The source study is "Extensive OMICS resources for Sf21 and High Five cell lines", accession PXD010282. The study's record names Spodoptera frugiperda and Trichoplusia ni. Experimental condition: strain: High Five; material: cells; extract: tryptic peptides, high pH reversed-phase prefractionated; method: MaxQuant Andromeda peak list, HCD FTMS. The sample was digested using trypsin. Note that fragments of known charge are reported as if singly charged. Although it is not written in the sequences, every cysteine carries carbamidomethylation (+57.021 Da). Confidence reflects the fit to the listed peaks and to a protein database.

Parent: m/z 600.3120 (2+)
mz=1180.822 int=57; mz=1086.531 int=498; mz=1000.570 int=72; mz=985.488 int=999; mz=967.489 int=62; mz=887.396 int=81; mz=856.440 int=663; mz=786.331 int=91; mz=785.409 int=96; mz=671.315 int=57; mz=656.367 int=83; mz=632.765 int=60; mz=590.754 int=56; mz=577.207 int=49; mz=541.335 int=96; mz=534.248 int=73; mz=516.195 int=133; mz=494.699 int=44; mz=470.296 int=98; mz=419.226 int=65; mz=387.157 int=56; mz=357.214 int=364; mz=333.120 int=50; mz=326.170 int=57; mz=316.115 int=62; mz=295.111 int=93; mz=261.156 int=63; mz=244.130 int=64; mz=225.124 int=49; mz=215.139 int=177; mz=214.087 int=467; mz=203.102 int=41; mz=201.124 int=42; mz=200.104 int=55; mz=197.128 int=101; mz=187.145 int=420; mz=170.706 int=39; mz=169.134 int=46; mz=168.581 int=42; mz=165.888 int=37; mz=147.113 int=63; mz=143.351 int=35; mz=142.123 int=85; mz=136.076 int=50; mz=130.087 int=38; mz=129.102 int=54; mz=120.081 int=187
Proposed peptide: LTEAEDAIIN[Ammonia-loss]K, low
Measured neutral mass: 1198.609 Da
Marked peaks: 129.102 y_1-H2O, 130.087 y_1-NH3, 147.113 y_1, 187.145 a_2, 197.128 b_2-H2O, 215.139 b_2, 244.130 y_2, 316.115 int. AED, 326.170 b_3-H2O, 357.214 y_3, 470.296 y_4, 541.335 y_5, 656.367 y_6, 785.409 y_7, 856.440 y_8, 967.489 y_9-H2O, 985.488 y_9, 1086.531 y_10